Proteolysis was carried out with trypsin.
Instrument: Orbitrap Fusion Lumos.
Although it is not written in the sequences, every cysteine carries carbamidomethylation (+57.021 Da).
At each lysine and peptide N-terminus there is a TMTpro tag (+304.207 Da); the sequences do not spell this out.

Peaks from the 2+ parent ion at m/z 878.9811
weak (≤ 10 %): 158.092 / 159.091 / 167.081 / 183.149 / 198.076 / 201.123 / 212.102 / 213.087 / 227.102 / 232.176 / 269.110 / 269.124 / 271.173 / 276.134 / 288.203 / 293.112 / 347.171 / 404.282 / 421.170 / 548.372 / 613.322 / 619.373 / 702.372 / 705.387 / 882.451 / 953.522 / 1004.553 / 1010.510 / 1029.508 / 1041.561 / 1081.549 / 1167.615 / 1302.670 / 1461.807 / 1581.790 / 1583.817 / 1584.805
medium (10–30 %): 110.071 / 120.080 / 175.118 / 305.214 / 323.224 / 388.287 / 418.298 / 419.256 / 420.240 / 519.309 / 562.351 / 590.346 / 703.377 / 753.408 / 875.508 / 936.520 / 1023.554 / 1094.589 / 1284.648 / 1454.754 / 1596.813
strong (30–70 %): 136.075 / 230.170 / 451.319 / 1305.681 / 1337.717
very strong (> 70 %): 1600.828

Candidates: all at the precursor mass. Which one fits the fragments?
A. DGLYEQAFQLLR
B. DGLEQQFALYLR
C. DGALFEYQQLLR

Answer A: DGLYEQAFQLLR.

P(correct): 0.99
Ion assignments:
mz,ion
120.080,Imm-F
136.075,Imm-Y
158.092,y1-NH3
175.118,y1
271.173,y2-NH3
288.203,y2
305.214,tag ion
347.171,internal QAF
420.240,b1
421.170,internal YEQ
562.351,a3
590.346,b3
753.408,b4
875.508,y7
882.451,b5
1004.553,y8
1010.510,b6
1081.549,b7
1167.615,y9
1337.717,y11